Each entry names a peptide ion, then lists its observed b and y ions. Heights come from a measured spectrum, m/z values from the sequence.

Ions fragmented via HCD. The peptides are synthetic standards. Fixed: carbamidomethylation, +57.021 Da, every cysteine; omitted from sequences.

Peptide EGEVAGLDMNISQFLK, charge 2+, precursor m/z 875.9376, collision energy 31
147.113/130 y1;
187.071/190 b2;
260.197/100 y2;
316.114/880 b3;
407.265/180 y3;
415.182/170 b4;
486.219/150 b5;
535.324/100 y4;
543.241/70 b6;
622.356/470 y5;
656.325/60 b7;
668.850/40 y12 2+;
718.384/30 y13 2+;
735.440/140 y6;
771.352/40 b8;
849.483/250 y7;
980.523/340 y8;
1095.550/710 y9;
1208.634/220 y10;
1265.656/1000 y11;
1336.693/690 y12;
1435.761/80 y13

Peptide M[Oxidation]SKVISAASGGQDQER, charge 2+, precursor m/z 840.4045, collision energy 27
175.119/90 y1;
235.075/110 b2;
363.170/170 b3;
432.220/160 y3;
462.238/400 b4;
575.322/330 b5;
662.354/80 b6;
723.371/150 y14 2+;
733.391/90 b7;
789.349/160 y7;
804.428/100 b8;
876.381/330 y8;
891.460/60 b9;
947.418/400 y9;
1018.455/240 y10;
1105.487/1000 y11;
1218.571/810 y12;
1248.589/60 b13;
1317.639/350 y13;
1445.734/50 y14

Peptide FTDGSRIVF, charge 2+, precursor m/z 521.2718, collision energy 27
166.086/300 y1;
249.123/290 b2;
265.155/50 y2;
332.656/20 b6 2+;
364.150/40 b3;
389.198/80 b7 2+;
438.732/70 b8 2+;
447.738/30 y8 2+;
621.372/50 y5;
664.305/60 b6;
678.393/290 y6;
777.389/140 b7;
793.420/1000 y7;
876.457/210 b8;
894.468/370 y8

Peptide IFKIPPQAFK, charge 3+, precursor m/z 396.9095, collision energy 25
147.113/70 y1;
261.160/40 b2;
294.181/40 y2;
295.668/20 y5 2+;
300.199/40 b5 2+;
344.195/180 y6 2+;
348.726/20 b6 2+;
365.218/120 y3;
389.255/350 b3;
464.784/110 y8 2+;
493.277/70 y4;
502.339/90 b4;
538.319/240 y9 2+;
590.330/220 y5;
599.392/50 b5;
687.382/1000 y6;
800.466/300 y7